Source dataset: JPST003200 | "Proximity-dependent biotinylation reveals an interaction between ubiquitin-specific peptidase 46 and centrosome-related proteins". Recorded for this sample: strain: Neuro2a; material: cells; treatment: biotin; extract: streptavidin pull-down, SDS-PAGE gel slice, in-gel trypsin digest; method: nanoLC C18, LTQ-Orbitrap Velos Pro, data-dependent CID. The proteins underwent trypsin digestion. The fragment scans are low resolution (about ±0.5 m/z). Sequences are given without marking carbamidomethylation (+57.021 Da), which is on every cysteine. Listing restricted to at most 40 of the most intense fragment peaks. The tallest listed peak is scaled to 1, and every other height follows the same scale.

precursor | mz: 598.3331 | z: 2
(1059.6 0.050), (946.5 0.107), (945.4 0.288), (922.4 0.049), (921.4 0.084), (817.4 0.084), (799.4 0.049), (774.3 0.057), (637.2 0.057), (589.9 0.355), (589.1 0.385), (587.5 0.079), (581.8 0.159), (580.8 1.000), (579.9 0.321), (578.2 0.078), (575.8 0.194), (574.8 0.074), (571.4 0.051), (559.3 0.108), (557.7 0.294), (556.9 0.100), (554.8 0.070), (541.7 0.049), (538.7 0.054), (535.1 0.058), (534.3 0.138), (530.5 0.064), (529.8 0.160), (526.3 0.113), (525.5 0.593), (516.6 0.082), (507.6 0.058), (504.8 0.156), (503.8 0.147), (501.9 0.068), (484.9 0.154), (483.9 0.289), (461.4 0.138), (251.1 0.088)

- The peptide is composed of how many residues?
  It has 9 residues.

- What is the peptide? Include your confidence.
  HLKEEHFKK
Confidence: 0.99

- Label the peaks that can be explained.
  251.1 = b2 | 461.4 = b7^2+ | 525.5 = b8^2+ | 529.8 = y8^2+ | 559.3 = y4 | 589.1 = p-18^2+ | 637.2 = b5 | 774.3 = b6 | 799.4 = y6-18 | 817.4 = y6 | 921.4 = b7 | 922.4 = b7 iso1 | 945.4 = y7 | 946.5 = y7 iso1